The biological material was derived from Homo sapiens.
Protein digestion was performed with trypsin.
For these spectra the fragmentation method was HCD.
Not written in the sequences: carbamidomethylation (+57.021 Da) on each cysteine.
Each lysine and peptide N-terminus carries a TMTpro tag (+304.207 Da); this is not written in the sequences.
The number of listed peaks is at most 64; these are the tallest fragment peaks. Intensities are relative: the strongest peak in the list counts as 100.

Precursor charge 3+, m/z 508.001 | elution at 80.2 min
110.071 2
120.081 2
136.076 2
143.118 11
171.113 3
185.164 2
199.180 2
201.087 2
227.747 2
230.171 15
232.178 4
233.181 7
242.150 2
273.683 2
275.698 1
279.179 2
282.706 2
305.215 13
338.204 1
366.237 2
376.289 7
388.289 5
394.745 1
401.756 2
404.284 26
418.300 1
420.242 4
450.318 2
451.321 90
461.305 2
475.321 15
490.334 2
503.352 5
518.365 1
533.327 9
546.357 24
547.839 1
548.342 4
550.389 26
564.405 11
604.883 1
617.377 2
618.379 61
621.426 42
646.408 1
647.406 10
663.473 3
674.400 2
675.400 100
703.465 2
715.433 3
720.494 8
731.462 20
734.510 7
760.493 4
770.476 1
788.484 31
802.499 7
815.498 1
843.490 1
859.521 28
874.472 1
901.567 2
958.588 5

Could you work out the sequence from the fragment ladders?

In neutral form, the 3+ precursor at m/z 508.001 has a mass of 1520.981 Da.

Take water plus a proton (19.018) as the start and read the y series from the C-terminus:
y1 451.321: +432.303 = K(+304.21)
y2 564.405: +113.084 = L/I
y3 621.426: +57.021 = G
y4 734.510: +113.084 = L/I
The gap from the last y ion to the whole peptide (MH+) is 787.48, which corresponds to a gap, not read here

b series, N-terminal end first, starting from the mass of a proton (1.007):
b1 404.284: +403.277 = V with the terminal +304.21
b2 475.321: +71.037 = A
b3 546.357: +71.036 = A
b4 675.400: +129.043 = E
b5 788.484: +113.084 = L/I
b6 901.567: +113.083 = L/I
b7 958.588: +57.021 = G
Gap from the last b ion to MH+ - H2O: 545.39 = perhaps K(+304.21) + L/I (order unknown)

The peptide VAAEILGIK is the match, with a theoretical mass of 1520.979 Da. The masses do not tell L from I, so that choice is not read from the ladders.

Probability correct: 99%
Fragment annotation: y(1) at 451.321 | y(2) at 564.405 | y(2)++ at 282.706 | y(3) at 621.426 | y(4) at 734.510 | b(1) at 404.284 | b(2) at 475.321 | b(3) at 546.357 | b(4) at 675.400 | b(5) at 788.484 | b(6) at 901.567 | b(7) at 958.588 | b(5)-H2O at 770.476 | a(1) at 376.289 | a(3) at 518.365 | a(4) at 647.406 | a(5) at 760.493 | internal LG-CO at 143.118 | internal LG at 171.113 | internal AE at 201.087 | whole tag at 305.215